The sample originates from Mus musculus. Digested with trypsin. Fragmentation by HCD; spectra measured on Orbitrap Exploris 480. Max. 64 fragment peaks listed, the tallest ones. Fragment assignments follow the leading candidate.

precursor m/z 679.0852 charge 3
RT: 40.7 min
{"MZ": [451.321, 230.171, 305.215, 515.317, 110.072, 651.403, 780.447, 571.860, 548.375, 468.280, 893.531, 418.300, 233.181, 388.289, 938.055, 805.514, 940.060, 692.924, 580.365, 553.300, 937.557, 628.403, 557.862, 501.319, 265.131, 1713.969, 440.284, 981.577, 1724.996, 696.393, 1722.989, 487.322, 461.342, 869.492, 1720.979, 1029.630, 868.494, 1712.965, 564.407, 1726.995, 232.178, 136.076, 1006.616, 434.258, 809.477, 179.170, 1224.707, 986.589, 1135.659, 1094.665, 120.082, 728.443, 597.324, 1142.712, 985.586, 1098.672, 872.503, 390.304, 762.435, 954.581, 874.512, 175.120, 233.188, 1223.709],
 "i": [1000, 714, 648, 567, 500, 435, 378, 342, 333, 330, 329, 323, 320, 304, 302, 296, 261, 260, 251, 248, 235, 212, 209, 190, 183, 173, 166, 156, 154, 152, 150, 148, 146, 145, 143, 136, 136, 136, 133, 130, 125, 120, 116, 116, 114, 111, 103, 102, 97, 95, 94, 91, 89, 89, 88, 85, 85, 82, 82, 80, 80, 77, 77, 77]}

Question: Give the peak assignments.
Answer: y1 = 451.321 | y2 = 580.365 | y3 = 651.403 | y4 = 780.447 | y5 = 893.531 | y6 = 1006.616 | y7 = 1135.659 | b1 = 468.280 | b3 = 1029.630 | b3++ = 515.317 | b4 = 1142.712 | b4++ = 571.860 | b5++ = 628.403 | b6++ = 692.924 | b7++ = 728.443 | y4-H2O = 762.435 | a1 = 440.284 | imm Y = 136.076 | tag ion = 305.215

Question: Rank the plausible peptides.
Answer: [+304.2071]-YK[+304.2071]EIIEAEK[+304.2071]
Estimated confidence: 0.99

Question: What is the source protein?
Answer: Integrin alpha-9 (Itga9, B8JK39), residues 1012 to 1020.